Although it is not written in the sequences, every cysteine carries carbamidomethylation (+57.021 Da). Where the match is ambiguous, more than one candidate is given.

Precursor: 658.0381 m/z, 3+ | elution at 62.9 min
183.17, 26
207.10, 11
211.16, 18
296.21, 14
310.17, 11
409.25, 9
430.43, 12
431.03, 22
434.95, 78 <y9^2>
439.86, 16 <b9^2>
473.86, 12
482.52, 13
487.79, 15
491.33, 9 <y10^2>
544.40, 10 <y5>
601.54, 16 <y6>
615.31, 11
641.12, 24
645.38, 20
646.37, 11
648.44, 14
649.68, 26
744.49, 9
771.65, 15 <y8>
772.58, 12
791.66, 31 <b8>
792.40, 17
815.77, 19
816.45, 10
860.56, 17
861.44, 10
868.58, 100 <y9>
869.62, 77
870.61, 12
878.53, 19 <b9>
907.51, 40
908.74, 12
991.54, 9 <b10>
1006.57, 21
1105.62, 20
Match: SFGKGSVQSIIPLGGQGALR
Confidence: strong
Alternative assignments: none in contention
Elemental formula: C87H146N26O26 | Precursor mass error: +1.2 ppm | Bonds covered: 7 of 19 | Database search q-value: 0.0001 | From protein: Peptidase S41 (BK022_26465, A0A1S1NZK6) | Protein positions: 323-342 | Precursor neutral mass: 1971.092 Da

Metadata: Species: Methylorubrum extorquens PA1. Conditions of this sample: strain: PA1; material: bacterial cells; setting: in planta (Arabidopsis thaliana phyllosphere). Cleaved with trypsin. Acquisition: HCD on Orbitrap Fusion. Fragment tolerance: 0.5 m/z.